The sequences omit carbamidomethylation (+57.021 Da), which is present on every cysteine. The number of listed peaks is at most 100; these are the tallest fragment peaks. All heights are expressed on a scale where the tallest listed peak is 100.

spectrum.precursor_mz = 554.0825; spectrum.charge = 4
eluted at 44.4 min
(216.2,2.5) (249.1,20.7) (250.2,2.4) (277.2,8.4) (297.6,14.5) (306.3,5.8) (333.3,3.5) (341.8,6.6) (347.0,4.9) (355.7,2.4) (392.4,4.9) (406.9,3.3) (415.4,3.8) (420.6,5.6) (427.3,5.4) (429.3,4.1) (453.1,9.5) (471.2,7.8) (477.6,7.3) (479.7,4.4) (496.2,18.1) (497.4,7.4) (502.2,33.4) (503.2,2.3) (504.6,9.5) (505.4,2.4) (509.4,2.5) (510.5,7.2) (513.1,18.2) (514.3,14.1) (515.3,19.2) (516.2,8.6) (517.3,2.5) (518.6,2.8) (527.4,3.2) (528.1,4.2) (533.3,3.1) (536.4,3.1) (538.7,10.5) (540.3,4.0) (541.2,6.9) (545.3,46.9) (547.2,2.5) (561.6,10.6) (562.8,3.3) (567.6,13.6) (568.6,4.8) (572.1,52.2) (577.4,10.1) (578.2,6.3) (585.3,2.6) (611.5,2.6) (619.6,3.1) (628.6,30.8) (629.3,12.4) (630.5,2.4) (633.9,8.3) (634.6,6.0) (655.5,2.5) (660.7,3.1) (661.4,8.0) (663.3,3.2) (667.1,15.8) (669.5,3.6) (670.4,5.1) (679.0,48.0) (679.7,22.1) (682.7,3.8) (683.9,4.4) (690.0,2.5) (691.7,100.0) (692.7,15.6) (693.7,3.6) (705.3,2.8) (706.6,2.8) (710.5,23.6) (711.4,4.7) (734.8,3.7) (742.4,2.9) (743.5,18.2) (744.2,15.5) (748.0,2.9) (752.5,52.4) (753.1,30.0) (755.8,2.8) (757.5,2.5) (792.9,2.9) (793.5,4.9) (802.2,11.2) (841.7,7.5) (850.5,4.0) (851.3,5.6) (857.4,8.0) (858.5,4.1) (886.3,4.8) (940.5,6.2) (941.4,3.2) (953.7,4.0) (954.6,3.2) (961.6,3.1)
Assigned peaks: 515.3 -> y9^2 | 572.1 -> y10^2 +L | 628.6 -> y11^2 +L | 679.0 -> y12^2 +T | 453.1 -> y12^3 | 752.5 -> y13^2 +F | 502.2 -> y13^3 | 802.2 -> y14^2 +V | 567.6 -> y15^3 +P | 629.3 -> y17^3 +NA | 667.1 -> y18^3 +L | 216.2 -> b2 +SK | 710.5 -> b7 | 857.4 -> b8 +F | 743.5 -> y13-18^2 | 496.2 -> b5-18 or y13-18^3 | 711.4 -> b7 isotope | 858.5 -> b8 isotope
First choice: SKLNAPVFTLLNAQKEALKK
Probability: 99%
Mods: none
Chemical formula: C101H173N27O28
Monoisotopic mass: 2212.2943 Da
Bonds covered: 9 of 19
Protein: Adenine phosphoribosyltransferase 1 (APT1, P49435)
Observed mass: 2212.301 Da

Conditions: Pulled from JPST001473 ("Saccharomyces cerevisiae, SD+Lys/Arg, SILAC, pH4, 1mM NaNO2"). Sample: Saccharomyces cerevisiae. The study asks how nitrite-derived reactive nitrogen species impair yeast ethanol fermentation, focusing on tyrosine nitration of pyruvate decarboxylase Pdc1. For proteomics, a SILAC design was used: light-labelled untreated cells and heavy-labelled cells treated with 1 mM acidified nitrite for 1 h were mixed, separated by SDS-PAGE, and the gel slices were digested and analysed to find nitrated or aminotyrosine peptides. The peptides result from digestion with trypsin. The measurements used LTQ Orbitrap as the mass spectrometer and CID for fragmentation. Fragments were measured at unit resolution, so match them within 0.5 m/z.